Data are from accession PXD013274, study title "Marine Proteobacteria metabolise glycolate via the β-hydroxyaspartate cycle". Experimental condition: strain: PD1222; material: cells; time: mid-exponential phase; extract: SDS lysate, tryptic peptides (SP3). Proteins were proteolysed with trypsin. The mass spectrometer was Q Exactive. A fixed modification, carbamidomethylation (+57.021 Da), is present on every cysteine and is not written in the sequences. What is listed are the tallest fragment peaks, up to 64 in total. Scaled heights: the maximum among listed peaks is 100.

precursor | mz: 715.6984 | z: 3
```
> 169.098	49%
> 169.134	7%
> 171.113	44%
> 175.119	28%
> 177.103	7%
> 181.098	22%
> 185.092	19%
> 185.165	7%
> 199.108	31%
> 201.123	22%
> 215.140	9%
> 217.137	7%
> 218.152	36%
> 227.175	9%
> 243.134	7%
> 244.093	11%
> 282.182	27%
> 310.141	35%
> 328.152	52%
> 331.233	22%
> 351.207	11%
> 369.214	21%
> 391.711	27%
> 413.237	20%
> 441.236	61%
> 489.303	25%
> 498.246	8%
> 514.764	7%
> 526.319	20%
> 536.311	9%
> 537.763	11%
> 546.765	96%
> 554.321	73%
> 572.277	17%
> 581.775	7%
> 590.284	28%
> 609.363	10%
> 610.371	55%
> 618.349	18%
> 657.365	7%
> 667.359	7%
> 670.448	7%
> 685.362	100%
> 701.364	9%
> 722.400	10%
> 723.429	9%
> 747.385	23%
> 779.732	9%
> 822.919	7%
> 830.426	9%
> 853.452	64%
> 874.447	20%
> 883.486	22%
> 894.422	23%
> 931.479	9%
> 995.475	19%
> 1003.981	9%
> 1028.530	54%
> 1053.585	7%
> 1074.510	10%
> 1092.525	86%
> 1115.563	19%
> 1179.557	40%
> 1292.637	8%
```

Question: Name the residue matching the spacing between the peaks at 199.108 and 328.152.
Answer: It works out to 129.044, which fits glutamate (E) (residue mass 129.043).

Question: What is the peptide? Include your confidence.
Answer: PTEILMPALSPTM(ox)EEGTLAK
Chance of being right: 99%
Alternatives: none

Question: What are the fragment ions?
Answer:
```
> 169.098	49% internal PA
> 169.134	7% ?
> 171.113	44% a2
> 175.119	28% ?
> 177.103	7% ?
> 181.098	22% b2-H2O
> 185.092	19% internal SP
> 185.165	7% ?
> 199.108	31% b2
> 201.123	22% y2-NH3
> 215.140	9% internal TL
> 217.137	7% ?
> 218.152	36% y2
> 227.175	9% internal IL
> 243.134	7% internal EI
> 244.093	11% ?
> 282.182	27% internal PAL
> 310.141	35% b3-H2O
> 328.152	52% b3
> 331.233	22% y3
> 351.207	11% ?
> 369.214	21% internal PALS
> 391.711	27% ?
> 413.237	20% a4
> 441.236	61% b4
> 489.303	25% y5
> 498.246	8% y9(2+)
> 514.764	7% ?
> 526.319	20% ?
> 536.311	9% b5-H2O
> 537.763	11% y10-H2O(2+)
> 546.765	96% y10(2+)
> 554.321	73% b5
> 572.277	17% ?
> 581.775	7% y11-NH3(2+)
> 590.284	28% y11(2+)
> 609.363	10% ?
> 610.371	55% ?
> 618.349	18% y6
> 657.365	7% a6
> 667.359	7% b6-H2O
> 670.448	7% ?
> 685.362	100% b6
> 701.364	9% ?
> 722.400	10% ?
> 723.429	9% ?
> 747.385	23% y7
> 779.732	9% ?
> 822.919	7% ?
> 830.426	9% y8-CH4SO
> 853.452	64% b8
> 874.447	20% ?
> 883.486	22% ?
> 894.422	23% y8
> 931.479	9% y9-CH4SO
> 995.475	19% y9
> 1003.981	9% ?
> 1028.530	54% y10-CH4SO
> 1053.585	7% b10
> 1074.510	10% y10-H2O
> 1092.525	86% y10
> 1115.563	19% y11-CH4SO
> 1179.557	40% y11
> 1292.637	8% y12
```